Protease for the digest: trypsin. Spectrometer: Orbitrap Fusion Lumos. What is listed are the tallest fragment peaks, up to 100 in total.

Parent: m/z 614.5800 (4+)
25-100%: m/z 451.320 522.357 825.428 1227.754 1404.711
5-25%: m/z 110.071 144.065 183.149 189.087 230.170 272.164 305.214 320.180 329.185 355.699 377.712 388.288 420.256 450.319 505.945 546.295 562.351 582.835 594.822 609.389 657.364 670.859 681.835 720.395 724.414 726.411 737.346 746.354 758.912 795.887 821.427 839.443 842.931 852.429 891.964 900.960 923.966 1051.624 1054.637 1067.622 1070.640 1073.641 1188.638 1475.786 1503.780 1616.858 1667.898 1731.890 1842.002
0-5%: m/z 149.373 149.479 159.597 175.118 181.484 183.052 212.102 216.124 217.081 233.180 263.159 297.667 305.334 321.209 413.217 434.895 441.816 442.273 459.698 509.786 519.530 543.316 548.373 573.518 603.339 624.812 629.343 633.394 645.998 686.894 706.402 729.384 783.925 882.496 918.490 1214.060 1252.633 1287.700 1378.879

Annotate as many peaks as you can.
- 451.320: y1
- 522.357: y2
- 609.389: y3
- 724.414: y4
- 839.443: y5
- 217.081: b2
- 629.343: b8 2+
- 1404.711: b9
- 1503.780: b10
- 1616.858: b11
- 1731.890: b12
- 923.966: b13 2+
- 706.402: y4-H2O
- 821.427: y5-H2O
- 1667.898: b12-CH4SO
- 189.087: a2
- 1475.786: a10
- 305.214: cleaved tag

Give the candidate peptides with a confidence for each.
1) DTPPK(tmtpro)REEM(ox)VLDDSAK(tmtpro), probable

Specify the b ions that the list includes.
b2, b8, b9, b10, b11, b12 and b13.